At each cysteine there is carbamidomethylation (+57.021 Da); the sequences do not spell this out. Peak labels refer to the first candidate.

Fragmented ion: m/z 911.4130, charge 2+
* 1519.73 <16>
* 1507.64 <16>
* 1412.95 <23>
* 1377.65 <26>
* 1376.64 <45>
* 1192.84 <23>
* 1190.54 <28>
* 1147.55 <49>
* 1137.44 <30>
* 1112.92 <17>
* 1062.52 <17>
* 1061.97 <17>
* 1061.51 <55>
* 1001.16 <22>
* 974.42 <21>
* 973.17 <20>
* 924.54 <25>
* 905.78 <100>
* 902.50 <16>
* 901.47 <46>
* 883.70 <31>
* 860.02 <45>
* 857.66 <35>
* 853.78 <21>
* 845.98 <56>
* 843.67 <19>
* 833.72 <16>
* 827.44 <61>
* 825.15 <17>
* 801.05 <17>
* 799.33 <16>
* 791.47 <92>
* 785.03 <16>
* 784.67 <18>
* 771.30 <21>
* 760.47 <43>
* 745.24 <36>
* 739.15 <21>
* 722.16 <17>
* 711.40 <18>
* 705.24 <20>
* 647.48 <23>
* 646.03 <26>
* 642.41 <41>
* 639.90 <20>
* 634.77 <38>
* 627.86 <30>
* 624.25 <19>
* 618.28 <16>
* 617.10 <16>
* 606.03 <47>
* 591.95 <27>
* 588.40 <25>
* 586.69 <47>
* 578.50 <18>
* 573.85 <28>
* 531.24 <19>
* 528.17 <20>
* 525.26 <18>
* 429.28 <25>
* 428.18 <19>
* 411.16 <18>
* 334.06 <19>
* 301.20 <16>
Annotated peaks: 411.16 (y(3)) | 428.18 (b(4)-H2O) | 525.26 (y(4)) | 531.24 (y(10)++) | 827.44 (y(8)) | 974.42 (y(9)) | 1061.51 (y(10)) | 1190.54 (y(11)) | 1376.64 (y(13)) | 1377.65 (y(13) 13C)
Match: ATLCGEESFGTGSNHVR
Estimated confidence: 0.99
Modified residues: only the fixed ones | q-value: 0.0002 | From protein: phosphoglucomutase (alpha-D-glucose-1,6-bisphosphate-dependent) (Tery_1084, Q116X2) | Protein positions: 359-375 | Observed mass: 1820.811 Da

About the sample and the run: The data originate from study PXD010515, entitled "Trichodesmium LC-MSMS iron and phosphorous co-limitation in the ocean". Species sampled: Trichodesmium erythraeum IMS101. Digestion was done with trypsin. Recorded on Orbitrap Fusion. Fragment m/z values are accurate only to about 0.5.